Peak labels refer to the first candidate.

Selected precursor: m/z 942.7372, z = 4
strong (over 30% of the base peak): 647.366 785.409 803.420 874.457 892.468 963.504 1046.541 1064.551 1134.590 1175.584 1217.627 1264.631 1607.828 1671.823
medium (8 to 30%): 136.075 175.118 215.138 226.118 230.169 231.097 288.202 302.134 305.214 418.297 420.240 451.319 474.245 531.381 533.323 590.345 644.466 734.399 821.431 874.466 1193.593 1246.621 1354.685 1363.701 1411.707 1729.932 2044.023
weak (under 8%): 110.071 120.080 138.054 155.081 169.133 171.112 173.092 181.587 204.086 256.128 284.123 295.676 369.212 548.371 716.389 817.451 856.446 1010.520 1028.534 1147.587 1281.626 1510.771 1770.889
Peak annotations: 175.118: y1 +R, 288.202: y2 +I, 817.451: y6, 1134.590: y9 +PYG, 1281.626: y10 +M(ox), 1671.823: y14, 420.240: b1 +(tmtpro)-D, 533.323: b2 +L, 590.345: b3 +G, 647.366: b4 +G, 734.399: b5 +S, 821.431: b6 +S, 892.468: b7 +A, 963.504: b8 +A, 1064.551: b9 +T, 1193.593: b10 +E, 1264.631: b11 +A, 1363.701: b12 +V, 1217.627: y10-CH4SO, 1354.685: y11-CH4SO, 1411.707: y12-CH4SO, 1510.771: y13-CH4SO, 1607.828: y14-CH4SO, 1770.889: y15-CH4SO, 2044.023: y18-CH4SO, 716.389: b5-H2O, 803.420: b6-H2O, 874.457: b7-H2O, 1046.541: b9-H2O, 1175.584: b10-H2O, 1246.621: b11-H2O, 155.081: internal AT-H2O, 171.112: internal LG, 173.092: internal AT, 215.138: internal LT, 231.097: internal TE, 284.123: internal ATE-H2O, 302.134: internal ATE, 110.071: imm H, 136.075: imm Y, 305.214: cleaved tag
Interpretation: (tmtpro)-DLGGSSAATEAVAILTATYPVGHM(ox)PYGWLTEIR - firm, 99%
Modifications: a TMTpro tag on the N-terminus and oxidation on M24
Chemical formula: C163[13C]7H264N40[15N]2O52S
Share of listed intensity explained: 81%
Bonds covered: 18 of 32
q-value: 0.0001
Order taken from the database: A13-Y19, P20-H23, P25-G27, W28-E31

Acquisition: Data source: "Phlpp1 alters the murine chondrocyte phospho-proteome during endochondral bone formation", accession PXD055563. Species: Mus musculus. Sample details: material: chondrocytes; extract: total protein (unenriched); fraction: 11. For digestion, trypsin was used. Note that the instrument was Orbitrap Fusion Lumos.